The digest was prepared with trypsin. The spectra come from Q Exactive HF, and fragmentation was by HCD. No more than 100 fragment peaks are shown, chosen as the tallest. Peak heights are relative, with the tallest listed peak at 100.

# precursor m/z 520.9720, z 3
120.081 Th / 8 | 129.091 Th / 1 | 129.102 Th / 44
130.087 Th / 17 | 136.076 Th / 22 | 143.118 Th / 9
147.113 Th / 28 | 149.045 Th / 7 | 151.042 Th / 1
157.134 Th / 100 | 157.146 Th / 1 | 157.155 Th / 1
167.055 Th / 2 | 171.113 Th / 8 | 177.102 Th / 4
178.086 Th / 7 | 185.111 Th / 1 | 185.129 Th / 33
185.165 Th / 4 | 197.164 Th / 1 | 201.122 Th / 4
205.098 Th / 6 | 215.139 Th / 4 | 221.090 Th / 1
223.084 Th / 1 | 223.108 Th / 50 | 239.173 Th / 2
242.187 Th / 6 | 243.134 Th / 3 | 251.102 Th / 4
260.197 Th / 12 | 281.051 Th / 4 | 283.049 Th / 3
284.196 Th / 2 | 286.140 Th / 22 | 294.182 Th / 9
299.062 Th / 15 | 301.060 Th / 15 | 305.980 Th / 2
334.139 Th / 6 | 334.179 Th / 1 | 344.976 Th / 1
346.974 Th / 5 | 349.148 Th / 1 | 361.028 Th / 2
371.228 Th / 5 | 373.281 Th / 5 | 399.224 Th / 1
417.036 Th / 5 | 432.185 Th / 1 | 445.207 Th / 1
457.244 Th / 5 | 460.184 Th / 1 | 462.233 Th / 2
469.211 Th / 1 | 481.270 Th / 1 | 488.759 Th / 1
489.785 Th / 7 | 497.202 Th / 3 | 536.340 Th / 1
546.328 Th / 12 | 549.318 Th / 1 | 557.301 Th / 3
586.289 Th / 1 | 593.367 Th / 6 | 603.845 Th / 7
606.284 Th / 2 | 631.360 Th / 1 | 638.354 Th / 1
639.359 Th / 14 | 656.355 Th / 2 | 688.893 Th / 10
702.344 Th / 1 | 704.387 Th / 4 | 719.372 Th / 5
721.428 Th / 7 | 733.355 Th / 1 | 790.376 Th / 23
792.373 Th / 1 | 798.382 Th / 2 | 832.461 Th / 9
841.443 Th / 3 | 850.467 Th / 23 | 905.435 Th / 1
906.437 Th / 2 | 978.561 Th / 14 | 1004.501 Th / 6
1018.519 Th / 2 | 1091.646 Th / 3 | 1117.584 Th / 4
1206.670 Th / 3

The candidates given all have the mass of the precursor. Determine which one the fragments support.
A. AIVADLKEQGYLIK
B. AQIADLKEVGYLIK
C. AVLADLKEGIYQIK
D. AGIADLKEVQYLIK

Answer: A

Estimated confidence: 99%
Peak identities: 129.10: y1-H2O; 130.09: y1-NH3; 136.08: imm. Y; 143.12: int VA-CO; 147.11: y1; 157.13: a2; 171.11: int VA; 185.13: b2; 242.19: y2-H2O; 260.20: y2; 284.20: b3; 286.14: int VAD; 334.18: int GYL; 349.15: int QGY; 371.23: int LKE; 373.28: y3; 399.22: int IVAD; 462.23: int QGYL; 481.27: y8-NH3++; 489.79: y8++; 536.34: y4; 546.33: y9++; 593.37: y5; 603.85: y10++; 639.36: y11++; 688.89: y12++; 721.43: y6; 832.46: y7-H2O; 850.47: y7; 978.56: y8; 1091.65: y9; 1206.67: y10
Probably co-isolated: SYGFEYFK, charge 2, m/z 520.74; its peaks: 251.10: b2; 294.18: y2; 457.24: y3; 586.29: y4; 733.36: y5; 790.38: y6